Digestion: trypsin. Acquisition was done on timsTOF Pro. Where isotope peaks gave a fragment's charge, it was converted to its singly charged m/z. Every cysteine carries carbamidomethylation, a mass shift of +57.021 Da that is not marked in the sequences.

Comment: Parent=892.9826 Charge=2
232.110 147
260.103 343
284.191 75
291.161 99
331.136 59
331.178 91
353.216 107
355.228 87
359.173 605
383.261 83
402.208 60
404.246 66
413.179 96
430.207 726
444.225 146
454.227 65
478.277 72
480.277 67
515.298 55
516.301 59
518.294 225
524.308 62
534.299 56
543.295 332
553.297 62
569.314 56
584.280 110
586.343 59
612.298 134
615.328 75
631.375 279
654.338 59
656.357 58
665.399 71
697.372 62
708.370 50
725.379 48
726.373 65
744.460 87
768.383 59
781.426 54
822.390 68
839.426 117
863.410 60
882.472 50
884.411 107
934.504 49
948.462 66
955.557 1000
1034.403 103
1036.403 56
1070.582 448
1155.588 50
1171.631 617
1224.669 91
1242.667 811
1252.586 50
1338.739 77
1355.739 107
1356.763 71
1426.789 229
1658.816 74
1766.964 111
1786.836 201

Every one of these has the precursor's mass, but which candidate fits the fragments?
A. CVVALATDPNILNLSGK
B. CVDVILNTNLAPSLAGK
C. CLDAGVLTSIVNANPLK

CVVALATDPNILNLSGK, candidate A.

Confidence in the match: confident, 99%
Fragment ions: 232.110: a2, 260.103: b2, 291.161: y3, 331.178: a3, 359.173: b3, 404.246: y4, 430.207: b4, 478.277: y9²⁺, 515.298: a5, 518.294: y5, 543.295: b5, 631.375: y6, 665.399: PNILNL internal, 697.372: b7-H2O, 744.460: y7, 955.557: y9, 1070.582: y10, 1171.631: y11, 1224.669: y12-H2O, 1242.667: y12, 1338.739: y13-NH3, 1355.739: y13, 1426.789: y14